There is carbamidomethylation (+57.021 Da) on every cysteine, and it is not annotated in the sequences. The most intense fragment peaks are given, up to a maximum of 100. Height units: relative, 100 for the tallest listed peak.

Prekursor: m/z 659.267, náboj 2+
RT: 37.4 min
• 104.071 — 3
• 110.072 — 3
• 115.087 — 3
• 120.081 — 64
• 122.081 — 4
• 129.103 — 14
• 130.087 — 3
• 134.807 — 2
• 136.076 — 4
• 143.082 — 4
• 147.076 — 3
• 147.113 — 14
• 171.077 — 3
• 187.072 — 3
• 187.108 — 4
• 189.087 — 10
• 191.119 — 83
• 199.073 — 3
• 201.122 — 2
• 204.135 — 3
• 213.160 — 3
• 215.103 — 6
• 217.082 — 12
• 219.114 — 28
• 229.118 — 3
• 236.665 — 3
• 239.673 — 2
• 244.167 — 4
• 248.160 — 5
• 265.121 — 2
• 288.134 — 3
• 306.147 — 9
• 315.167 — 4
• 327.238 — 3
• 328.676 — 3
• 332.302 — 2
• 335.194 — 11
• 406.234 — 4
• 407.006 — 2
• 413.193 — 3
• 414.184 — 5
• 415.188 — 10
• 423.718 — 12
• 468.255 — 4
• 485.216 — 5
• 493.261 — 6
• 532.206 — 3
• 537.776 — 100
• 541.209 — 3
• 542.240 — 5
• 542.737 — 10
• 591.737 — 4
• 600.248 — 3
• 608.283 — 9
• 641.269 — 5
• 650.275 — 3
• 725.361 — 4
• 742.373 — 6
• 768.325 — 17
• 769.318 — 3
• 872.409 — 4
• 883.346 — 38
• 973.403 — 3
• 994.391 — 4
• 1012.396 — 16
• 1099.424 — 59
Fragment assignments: y1 +K at 147.113; y2 +T at 248.160; y3 +S at 335.194; y4 +A at 406.234; y5 +S at 493.261; y6 +D at 608.283; y7 +C at 768.325; y8 +D at 883.346; y9 +E at 1012.396; y10 +S at 1099.424; b2 +AF at 219.114; b3 +S at 306.147; y1-H2O at 129.103; y1-NH3 at 130.087; y9-H2O at 994.391; y10-H2O^2 at 541.209; b3-H2O at 288.134; b5-H2O at 532.206; a2 at 191.119; internal ST-H2O at 171.077; internal ST at 189.087; internal SE-H2O at 199.073; internal SE at 217.082; Imm-F at 120.081
Proposed peptide: AFSEDCDSASTK - very high, 99%
Modifications: only the fixed ones
Formula: C52H80N14O24S
Matched intensity: 62%
Bond coverage: 10 of 11
Source protein: Glycosyltransferase 8 domain-containing protein 1 (GLT8D1, Q68CQ7)
Location: 195-206
Taxon: Homo sapiens
Observed mass: 1316.519 Da

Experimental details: Sample source (organism): Homo sapiens. Conditions of this sample: material: colorectal tissue, microdissected cells (FFPE); clinical group: adenoma. Fragmented using HCD.